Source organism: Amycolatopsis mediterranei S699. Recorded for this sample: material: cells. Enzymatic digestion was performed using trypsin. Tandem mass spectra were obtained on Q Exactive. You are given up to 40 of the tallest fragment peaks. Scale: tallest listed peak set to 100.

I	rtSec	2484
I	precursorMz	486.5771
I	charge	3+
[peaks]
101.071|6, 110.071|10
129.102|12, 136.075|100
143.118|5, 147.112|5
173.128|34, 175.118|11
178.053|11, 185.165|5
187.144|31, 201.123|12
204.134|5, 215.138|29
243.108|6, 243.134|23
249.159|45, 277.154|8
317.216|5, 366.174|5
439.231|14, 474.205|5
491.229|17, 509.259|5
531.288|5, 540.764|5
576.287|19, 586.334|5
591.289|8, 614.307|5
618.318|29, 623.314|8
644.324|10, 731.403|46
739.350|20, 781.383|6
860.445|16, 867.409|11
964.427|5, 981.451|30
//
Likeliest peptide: YLTVNQYHTYR (prob. 99%)
Modifications: none | Chemical formula: C67H96N18O19 | Intensity explained: 66% | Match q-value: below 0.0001 | Protein match: Cytochrome P450 (RAM_03150, A0A9R0NR61) | Position in protein: 277-287
Annotated peaks:
175.118,y1
439.231,y3
576.287,y4
739.350,y5
867.409,y6
981.451,y7
491.229,y7^2+
540.764,y8^2+
591.289,y9^2+
277.154,b2
964.427,y7-NH3
249.159,a2
173.128,int(TV-CO)
187.144,int(LT-CO)
201.123,int(TV)
215.138,int(LT)
243.108,int(NQ)
101.071,Imm-Q
110.071,Imm-H
136.075,Imm-Y
Apparently also in the isolation window: IEISELNR [z=2] - b2 243.134, y4 531.288, y5 618.318, y6 731.403, y7 860.445